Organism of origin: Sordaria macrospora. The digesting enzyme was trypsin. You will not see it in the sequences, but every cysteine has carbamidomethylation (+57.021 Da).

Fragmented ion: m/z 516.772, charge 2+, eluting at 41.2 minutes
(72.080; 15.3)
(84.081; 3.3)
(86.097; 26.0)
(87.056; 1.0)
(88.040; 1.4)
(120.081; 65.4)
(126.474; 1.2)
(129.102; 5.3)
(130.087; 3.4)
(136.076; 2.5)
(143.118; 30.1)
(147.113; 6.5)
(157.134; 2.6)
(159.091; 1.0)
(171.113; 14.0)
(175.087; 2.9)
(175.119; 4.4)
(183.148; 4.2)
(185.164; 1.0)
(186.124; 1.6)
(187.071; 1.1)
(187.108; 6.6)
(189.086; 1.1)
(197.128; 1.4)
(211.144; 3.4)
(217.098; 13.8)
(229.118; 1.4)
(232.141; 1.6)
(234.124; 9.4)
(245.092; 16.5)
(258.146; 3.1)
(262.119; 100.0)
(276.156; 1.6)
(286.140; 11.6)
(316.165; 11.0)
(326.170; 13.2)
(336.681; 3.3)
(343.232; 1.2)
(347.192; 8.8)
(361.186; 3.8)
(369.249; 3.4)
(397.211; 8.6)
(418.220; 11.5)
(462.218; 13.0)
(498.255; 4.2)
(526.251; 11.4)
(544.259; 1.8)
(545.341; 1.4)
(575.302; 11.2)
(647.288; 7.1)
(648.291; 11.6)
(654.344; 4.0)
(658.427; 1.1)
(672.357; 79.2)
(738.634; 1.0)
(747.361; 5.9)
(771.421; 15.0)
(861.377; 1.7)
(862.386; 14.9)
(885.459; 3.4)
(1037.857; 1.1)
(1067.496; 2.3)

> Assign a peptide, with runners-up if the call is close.
FNVPLDAEK - almost certain

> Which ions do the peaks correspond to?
{"72.08": "imm V", "84.08": "imm K-NH3", "86.10": "imm L/I", "87.06": "imm N", "88.04": "imm D", "120.08": "imm F", "129.10": "y1-H2O", "130.09": "y1-NH3", "147.11": "y1", "183.15": "internal-PL-CO", "187.07": "internal-DA", "197.13": "internal-VP", "211.14": "internal-PL", "229.12": "internal-LD", "234.12": "a2", "245.09": "b2-NH3", "258.15": "y2-H2O", "262.12": "b2", "276.16": "y2", "326.17": "internal-PLD", "336.68": "y6++", "347.19": "y3", "361.19": "b3", "397.21": "internal-PLDA", "462.22": "y4", "526.25": "internal-PLDAE", "575.30": "y5", "654.34": "y6-H2O", "672.36": "y6", "771.42": "y7", "885.46": "y8"}